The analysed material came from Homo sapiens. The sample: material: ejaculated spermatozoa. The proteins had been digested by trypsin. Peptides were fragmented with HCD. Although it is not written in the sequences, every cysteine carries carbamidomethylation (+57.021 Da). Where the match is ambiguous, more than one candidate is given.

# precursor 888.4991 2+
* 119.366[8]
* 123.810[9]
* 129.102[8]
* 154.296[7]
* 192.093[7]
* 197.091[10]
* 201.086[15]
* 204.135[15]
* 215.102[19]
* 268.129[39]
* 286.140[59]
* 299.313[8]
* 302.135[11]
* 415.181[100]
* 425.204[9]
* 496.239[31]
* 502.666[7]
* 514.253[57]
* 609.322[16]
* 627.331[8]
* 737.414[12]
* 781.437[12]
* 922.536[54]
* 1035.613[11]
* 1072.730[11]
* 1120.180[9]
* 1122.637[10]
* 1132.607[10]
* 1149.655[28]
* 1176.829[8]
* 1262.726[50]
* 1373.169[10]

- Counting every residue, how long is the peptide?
  16 residues.

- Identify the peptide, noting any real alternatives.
  (+42.01)-ATAEVLNIGKKLYEGK
Estimated probability: 99%

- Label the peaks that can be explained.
  y1-H2O 129.102, b2-H2O 197.091, internal AE 201.086, y2 204.135, b2 215.102, b3-H2O 268.129, b3 286.140, internal TAE 302.135, b4 415.181, y4 496.239, b5 514.253, y5 609.322, b6 627.331, y6 737.414, y14++ 781.437, y8 922.536, y9 1035.613, y10 1149.655, y11 1262.726

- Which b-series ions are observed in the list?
  b2, b3, b4, b5 and b6.